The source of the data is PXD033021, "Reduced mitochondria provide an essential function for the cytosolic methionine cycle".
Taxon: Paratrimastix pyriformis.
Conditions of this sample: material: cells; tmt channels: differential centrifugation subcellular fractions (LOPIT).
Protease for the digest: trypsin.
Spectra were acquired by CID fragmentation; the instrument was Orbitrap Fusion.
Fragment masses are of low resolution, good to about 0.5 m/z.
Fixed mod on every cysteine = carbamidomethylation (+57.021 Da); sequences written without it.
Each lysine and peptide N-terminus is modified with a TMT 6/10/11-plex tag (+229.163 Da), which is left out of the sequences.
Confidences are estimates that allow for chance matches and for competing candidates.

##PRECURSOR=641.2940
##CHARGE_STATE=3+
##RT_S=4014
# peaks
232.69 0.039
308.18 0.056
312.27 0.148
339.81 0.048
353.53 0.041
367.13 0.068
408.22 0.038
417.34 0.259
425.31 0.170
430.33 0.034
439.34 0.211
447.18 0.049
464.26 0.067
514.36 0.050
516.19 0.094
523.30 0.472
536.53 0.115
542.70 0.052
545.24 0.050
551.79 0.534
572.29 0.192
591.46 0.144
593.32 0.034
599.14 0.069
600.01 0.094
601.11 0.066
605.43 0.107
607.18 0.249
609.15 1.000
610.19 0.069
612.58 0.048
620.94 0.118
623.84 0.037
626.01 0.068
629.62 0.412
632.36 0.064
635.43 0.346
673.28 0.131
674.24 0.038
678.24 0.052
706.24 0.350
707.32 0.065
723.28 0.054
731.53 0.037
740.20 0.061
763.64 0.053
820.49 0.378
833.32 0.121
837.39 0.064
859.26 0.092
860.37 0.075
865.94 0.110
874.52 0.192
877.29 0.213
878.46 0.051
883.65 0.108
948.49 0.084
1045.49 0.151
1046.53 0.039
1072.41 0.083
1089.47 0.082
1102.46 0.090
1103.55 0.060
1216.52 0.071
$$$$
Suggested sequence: GCCVNGPDCTFLHR (prob. 0.99)
PTMs: only the fixed ones
Chemical formula: C76[13C]4H125N24[15N]O24S3
Calculated monoisotopic mass: 1920.8596 Da
Precursor error: +0.3 ppm
Matched intensity: 71%
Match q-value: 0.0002
Source protein: Pre-mRNA-splicing factor cwc2 (PAPYR_5038, A0ABQ8UKN5)
Position in protein: 72-85
Organism: Paratrimastix pyriformis
What each peak is: 609.15 -> y10^2, 551.79 -> y9^2, 523.30 -> y8^2, 820.49 -> b5, 706.24 -> b4, 635.43 -> p-H2O^3, 417.34 -> y6^2, 607.18 -> b3, 877.29 -> b6, 439.34 -> y11^3 or b6^2, 572.29 -> y4, 874.52 -> b13^2, 425.31 -> y3, 1045.49 -> y8, 312.27 -> y2, 673.28 -> y5, 833.32 -> y6, 859.26 -> b6-H2O, 1102.46 -> y9, 948.49 -> y7, 1072.41 -> b8-NH3, 1089.47 -> b8, 1216.52 -> y10, 707.32 -> b4+i, 1103.55 -> y9+i, 678.24 -> a4, 542.70 -> y9-H2O^2, 878.46 -> b6+i, 545.24 -> b8^2, 447.18 -> b2, 1046.53 -> y8+i, 674.24 -> y5+i, 408.22 -> y3-NH3